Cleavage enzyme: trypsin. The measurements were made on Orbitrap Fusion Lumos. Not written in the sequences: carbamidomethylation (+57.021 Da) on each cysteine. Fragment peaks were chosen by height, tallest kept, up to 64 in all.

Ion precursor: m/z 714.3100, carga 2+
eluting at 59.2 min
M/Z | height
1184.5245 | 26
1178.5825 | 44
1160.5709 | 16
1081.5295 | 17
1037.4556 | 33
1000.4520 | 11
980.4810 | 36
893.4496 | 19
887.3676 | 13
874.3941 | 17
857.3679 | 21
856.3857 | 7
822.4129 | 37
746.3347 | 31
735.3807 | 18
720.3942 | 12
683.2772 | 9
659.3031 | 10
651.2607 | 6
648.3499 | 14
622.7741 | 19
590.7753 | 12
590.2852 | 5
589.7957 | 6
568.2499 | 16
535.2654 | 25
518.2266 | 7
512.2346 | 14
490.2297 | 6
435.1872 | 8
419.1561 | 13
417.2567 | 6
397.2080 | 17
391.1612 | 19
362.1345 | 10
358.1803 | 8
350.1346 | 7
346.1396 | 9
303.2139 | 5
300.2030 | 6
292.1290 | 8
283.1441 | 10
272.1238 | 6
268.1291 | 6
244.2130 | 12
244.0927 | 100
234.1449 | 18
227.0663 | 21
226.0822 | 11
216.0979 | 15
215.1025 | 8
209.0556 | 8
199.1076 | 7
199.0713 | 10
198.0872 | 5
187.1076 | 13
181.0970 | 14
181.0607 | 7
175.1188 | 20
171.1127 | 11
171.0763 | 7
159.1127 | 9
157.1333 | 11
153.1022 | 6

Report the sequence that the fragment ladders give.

The precursor at m/z 714.3100, charge 2+, has a neutral mass of 1426.605 Da.

The y series is read from the C-terminus and starts from water plus a proton (19.018):
y2 234.1449: +215.1271 = maybe K + S; order not shown
y3 397.2080: +163.0631 = Y
y4 512.2346: +115.0266 = D
y5 659.3031: +147.0685 = F
y6 746.3347: +87.0316 = S
y7 874.3941: +128.0594 = Q
y8 1037.4556: +163.0615 = Y
y9 1184.5245: +147.0689 = F
MH+ minus the last y ion: 243.09 = maybe D + Q, or E + N, or G + W; order not shown

b ladder from the N-terminus, baseline proton = 1.007:
b2 244.0927: +243.0854 = maybe D + Q, or E + N, or G + W; order not shown
b3 391.1612: +147.0685 = F

Partial sequence: [243.0854 Da]FYQSFDY[215.1271 Da].

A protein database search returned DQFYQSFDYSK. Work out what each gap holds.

243.0854 = DQ (calculated 243.086)
215.1271 = SK (calculated 215.127)
Calculated mass 1426.604 Da; observed 1426.605 Da.

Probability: 99%
Marked peaks: 216.10: a2, 226.08: b2-H2O, 227.07: b2-NH3, 234.14: y2, 244.09: b2, 350.13: internal-SFD, 391.16: b3, 397.21: y3, 512.23: y4, 659.30: y5, 746.33: y6, 856.39: y7-H2O, 857.37: y7-NH3, 874.39: y7, 1037.46: y8, 1184.52: y9